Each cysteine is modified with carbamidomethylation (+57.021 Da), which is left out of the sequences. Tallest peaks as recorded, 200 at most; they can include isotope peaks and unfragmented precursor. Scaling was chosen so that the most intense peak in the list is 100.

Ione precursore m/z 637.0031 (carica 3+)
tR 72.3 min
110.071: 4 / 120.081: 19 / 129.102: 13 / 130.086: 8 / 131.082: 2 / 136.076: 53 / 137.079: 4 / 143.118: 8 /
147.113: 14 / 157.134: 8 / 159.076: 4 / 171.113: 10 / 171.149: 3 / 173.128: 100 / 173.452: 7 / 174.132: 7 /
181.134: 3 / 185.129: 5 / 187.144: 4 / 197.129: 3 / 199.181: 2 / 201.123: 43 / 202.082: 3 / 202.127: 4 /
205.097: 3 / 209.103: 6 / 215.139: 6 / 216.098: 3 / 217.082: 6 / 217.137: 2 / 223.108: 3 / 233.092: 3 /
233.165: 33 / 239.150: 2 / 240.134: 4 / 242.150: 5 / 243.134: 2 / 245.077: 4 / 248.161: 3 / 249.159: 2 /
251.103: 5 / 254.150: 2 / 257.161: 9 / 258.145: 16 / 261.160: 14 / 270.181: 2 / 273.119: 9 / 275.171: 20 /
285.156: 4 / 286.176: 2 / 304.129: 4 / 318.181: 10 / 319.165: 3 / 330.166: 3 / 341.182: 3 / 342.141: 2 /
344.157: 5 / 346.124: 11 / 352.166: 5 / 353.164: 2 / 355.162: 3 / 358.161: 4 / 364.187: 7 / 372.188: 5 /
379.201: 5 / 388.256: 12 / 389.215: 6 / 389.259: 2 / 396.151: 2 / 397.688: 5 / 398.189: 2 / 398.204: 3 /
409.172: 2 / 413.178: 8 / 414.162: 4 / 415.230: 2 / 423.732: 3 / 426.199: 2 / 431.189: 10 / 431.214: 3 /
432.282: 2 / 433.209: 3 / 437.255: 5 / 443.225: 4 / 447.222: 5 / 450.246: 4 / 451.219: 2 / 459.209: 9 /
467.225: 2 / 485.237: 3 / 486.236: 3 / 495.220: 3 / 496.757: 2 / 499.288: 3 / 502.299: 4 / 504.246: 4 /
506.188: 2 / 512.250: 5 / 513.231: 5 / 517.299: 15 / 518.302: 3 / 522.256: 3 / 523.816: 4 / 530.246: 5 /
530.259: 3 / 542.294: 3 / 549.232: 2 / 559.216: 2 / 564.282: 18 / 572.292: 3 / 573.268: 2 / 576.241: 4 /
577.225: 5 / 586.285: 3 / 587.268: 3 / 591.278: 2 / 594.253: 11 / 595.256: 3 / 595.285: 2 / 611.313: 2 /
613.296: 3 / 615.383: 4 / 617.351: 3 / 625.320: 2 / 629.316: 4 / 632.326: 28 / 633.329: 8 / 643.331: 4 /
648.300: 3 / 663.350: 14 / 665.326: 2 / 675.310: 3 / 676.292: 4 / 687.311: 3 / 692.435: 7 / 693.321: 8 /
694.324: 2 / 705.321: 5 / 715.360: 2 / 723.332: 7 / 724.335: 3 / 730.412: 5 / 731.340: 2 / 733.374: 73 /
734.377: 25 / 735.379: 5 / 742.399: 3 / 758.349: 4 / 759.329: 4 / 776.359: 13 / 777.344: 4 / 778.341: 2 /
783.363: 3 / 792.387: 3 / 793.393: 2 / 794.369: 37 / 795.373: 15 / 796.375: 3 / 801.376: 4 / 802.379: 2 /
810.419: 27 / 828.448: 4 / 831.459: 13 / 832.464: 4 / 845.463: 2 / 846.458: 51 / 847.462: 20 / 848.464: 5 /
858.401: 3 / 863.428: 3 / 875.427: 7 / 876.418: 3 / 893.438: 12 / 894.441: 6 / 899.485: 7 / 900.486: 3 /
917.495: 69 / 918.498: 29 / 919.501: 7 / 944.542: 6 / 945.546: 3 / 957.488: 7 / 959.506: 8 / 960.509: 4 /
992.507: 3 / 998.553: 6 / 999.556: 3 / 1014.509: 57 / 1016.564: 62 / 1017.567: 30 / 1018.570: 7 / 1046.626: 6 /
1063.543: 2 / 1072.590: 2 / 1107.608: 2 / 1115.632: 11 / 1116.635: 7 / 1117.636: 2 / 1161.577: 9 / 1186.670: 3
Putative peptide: SLYSASNAVVALTDEIQK
Confidence: confident
PTMs: none
Theoretical neutral mass: 1907.9840 Da
Precursor mass error: +1.8 ppm
Bonds covered: 15 of 17
Protein match: Methyl-accepting chemotaxis protein (SMUL_0302, A0AA86AJU1)
Observed mass: 1907.987 Da
Labelled peaks: 173.128 a2, 733.374 y6, 917.495 y8, 1016.564 y9, 136.076 imm Y, 846.458 y7, 201.123 b2, 794.369 b8, 1017.567 y9 isotope, 918.498 y8 isotope, 632.326 y5, 734.377 y6 isotope, 275.171 y2, 847.462 y7 isotope, 258.145 y2-NH3, 795.373 b8 isotope, 517.299 y4, 147.113 y1, 776.359 b8-H2O, 129.102 y1-H2O, 388.256 y3, 893.438 b9, 1115.632 y10, 346.124 TDE internal, 171.113 AV internal, 257.161 y2-H2O, 459.209 LTDE internal, 273.119 ASN internal, 157.134 AL-CO internal, 633.329 y5 isotope, 130.086 y1-NH3, 143.118 AV-CO internal, 1018.570 y9 2nd isotope, 875.427 b9-H2O, 723.332 b7, 364.187 b3, 919.501 y8 2nd isotope, 174.132 a2 isotope, 899.485 y8-H2O, 1116.635 y10 isotope, 998.553 y9-H2O, 215.139 LT internal, 217.082 TD internal, 894.441 b9 isotope, 251.103 YS internal, 185.129 AL internal, 705.321 b7-H2O, 372.188 SNAV internal, 735.379 y6 2nd isotope, 848.464 y7 2nd isotope, 344.157 ASNA internal, 242.150 IQ internal, 777.344 b8-NH3, 504.246 b5-H2O, 828.448 y7-H2O, 245.077 DE internal, 202.127 b2 isotope, 358.161 DEI internal, 137.079 imm Y isotope, 285.156 NAV internal, 450.246 y8-H2O++, 159.076 SA internal, 187.144 LT-CO internal, 223.108 YS-CO internal, 999.556 y9-H2O isotope, 522.256 b5, 992.507 b10, 330.166 LTD internal, 876.418 b9-NH3, 796.375 b8 2nd isotope, 233.092 YS-H2O internal, 900.486 y8-H2O isotope, 1186.670 y11, 202.082 SN internal, 518.302 y4 isotope, 499.288 y4-H2O, 433.209 b4-H2O, 724.335 b7 isotope, 423.732 y7++, 197.129 LT-H2O internal, 243.134 EI internal, 1063.543 b11, 451.219 b4, 270.181 AVV internal, 389.259 y3 isotope, 131.082 SA-CO internal, 409.172 YSAS internal, 715.360 y6-H2O, 286.176 ALT internal, 778.341 b8-NH3 isotope, 591.278 b6-H2O, 1117.636 y10 2nd isotope

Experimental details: Organisms in this study: Sulfurospirillum multivorans and Sulfurospirillum cavolei NBRC 109482. Recorded for this sample: material: cells; extract: crude extract, short SDS gel cleanup. Enzyme used for proteolysis: trypsin. These are HCD spectra acquired on Orbitrap Fusion.